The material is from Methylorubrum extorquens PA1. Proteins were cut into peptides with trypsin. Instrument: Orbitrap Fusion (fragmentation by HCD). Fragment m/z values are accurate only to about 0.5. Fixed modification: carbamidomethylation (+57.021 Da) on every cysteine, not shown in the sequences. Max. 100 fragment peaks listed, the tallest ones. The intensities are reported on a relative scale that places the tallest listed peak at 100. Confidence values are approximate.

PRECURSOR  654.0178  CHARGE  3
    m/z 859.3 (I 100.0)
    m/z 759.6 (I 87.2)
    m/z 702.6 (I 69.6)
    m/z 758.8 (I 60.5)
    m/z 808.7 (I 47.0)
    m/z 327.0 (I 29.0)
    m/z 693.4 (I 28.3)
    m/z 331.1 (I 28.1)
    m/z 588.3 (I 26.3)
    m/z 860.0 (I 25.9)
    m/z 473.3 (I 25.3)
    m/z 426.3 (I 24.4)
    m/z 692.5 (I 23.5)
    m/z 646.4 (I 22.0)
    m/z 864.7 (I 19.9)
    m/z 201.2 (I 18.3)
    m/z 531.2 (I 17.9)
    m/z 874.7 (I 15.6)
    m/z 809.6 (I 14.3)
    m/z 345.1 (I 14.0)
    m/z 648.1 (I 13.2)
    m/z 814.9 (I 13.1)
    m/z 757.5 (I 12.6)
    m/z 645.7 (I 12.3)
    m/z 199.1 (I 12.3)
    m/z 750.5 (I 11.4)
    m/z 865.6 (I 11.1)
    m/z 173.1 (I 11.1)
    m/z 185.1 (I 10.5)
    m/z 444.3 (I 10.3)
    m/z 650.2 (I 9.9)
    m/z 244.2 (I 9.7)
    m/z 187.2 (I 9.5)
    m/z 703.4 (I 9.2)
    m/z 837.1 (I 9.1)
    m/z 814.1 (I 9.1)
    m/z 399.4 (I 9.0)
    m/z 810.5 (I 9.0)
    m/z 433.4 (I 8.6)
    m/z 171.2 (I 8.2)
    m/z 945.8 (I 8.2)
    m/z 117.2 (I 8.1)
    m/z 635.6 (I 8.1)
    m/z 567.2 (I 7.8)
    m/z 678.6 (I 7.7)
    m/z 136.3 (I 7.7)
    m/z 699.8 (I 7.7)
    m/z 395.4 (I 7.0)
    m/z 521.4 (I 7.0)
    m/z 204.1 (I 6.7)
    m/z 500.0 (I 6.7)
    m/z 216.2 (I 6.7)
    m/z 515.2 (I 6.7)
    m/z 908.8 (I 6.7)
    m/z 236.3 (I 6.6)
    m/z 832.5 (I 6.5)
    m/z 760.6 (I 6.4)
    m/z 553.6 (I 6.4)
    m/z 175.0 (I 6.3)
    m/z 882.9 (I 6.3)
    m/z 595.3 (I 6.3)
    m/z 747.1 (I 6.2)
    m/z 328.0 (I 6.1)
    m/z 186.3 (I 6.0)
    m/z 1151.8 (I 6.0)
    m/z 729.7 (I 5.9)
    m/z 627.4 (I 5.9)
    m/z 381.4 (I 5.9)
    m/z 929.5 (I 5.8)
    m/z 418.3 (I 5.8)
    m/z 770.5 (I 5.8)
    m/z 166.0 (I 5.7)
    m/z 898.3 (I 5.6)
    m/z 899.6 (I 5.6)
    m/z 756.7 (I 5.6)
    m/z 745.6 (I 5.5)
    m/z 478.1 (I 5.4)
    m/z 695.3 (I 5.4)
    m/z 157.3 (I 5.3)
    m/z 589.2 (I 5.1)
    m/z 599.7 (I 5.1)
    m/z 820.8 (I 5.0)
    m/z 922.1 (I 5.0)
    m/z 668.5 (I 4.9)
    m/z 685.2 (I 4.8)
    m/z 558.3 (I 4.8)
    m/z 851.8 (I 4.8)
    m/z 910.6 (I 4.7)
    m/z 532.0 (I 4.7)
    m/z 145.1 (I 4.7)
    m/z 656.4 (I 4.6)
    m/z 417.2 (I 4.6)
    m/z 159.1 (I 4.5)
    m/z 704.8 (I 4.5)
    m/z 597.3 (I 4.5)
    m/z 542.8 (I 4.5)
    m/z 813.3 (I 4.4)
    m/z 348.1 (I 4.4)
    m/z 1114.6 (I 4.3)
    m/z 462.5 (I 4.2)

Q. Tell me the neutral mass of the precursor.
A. With 1.00728 as the proton mass, (m/z − 1.00728) × 3 = 1959.032 Da.

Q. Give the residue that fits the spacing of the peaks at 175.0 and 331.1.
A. Peak-to-peak difference 156.1; matches arginine (R), residue mass 156.1.

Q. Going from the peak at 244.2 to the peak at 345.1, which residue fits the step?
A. The gap comes to 100.9. The residue that fits is threonine (T), residue mass 101.0.

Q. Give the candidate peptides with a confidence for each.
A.
#1 SGVTVILDDDISVLSDRR (very strong)

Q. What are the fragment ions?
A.
y(1) 175.0
y(2) 331.1
y(5) 646.4
y(7) 832.5
y(8)++ 473.3
y(9)++ 531.2
y(10)++ 588.3
y(11)++ 645.7
y(12)++ 702.6
y(13)++ 758.8
y(14)++ 808.7
y(15)++ 859.3
b(2) 145.1
b(3) 244.2
b(4) 345.1
b(5) 444.3
y(4)-H2O 515.2
y(12)-H2O++ 693.4
b(4)-H2O 327.0
b(5)-H2O 426.3
p-H2O+++ 648.1

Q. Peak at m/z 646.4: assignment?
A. The m/z 646.4 peak is y(5), meaning the last 5 residues (LSDRR), charge 1+.

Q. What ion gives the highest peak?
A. Identity of m/z 859.3: y(15)++ - the last 15 residues (TVILDDDISVLSDRR), charge 2+.

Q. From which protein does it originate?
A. Collagen-like protein (TK0001_5335, A0A2N9AX65), residues 83 to 100 (shared; other genes: 1).

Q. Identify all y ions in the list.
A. y1, y2, y5, y7, y8, y9, y10, y11, y12, y13, y14 and y15.